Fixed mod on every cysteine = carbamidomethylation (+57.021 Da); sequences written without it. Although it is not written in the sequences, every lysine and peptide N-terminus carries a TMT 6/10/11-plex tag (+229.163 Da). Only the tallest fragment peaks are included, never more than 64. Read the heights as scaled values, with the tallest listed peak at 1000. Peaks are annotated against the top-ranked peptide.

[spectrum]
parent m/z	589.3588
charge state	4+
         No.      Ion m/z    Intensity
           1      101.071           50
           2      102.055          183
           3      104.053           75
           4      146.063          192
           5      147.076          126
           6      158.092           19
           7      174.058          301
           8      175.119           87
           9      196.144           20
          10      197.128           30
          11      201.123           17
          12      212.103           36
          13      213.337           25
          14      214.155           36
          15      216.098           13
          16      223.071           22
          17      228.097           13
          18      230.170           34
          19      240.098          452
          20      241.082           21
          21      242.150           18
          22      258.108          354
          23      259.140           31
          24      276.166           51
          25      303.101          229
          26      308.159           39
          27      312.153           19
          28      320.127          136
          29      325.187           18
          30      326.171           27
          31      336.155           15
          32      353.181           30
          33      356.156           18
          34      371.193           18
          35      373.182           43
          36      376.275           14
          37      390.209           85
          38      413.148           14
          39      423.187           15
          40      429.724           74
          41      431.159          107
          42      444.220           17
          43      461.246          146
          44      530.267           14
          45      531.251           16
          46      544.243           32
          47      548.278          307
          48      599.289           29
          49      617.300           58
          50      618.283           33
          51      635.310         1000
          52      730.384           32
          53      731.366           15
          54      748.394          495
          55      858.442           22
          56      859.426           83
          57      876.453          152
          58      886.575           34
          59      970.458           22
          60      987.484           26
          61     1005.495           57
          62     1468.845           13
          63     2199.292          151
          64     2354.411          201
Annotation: Imm-E = 102.055, Imm-M = 104.053, cleaved tag = 230.170, y1 = 376.275, b4 = 886.575, y9 = 1468.845, p = 2354.411
Leading candidate: AKLDSSETTMVKK (prob. 60%) / something else (prob. 40%)
Observed mass: 2353.406 Da

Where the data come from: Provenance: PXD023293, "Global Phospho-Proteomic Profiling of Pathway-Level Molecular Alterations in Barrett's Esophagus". Source species: Homo sapiens. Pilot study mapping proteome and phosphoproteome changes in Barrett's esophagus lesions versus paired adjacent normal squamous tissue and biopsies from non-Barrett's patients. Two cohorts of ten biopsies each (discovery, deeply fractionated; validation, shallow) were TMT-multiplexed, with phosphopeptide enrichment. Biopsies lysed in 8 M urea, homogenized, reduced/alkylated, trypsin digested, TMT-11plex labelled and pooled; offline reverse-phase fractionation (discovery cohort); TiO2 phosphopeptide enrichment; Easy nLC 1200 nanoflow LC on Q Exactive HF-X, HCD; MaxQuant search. Conditions of this sample: material: esophageal biopsy; multiplexed: Barrett's esophagus, paired adjacent normal and non-Barrett's control biopsies. Cleaved with trypsin. Tandem mass spectra were obtained on Q Exactive HF-X. Note that fragments of known charge are reported as if singly charged.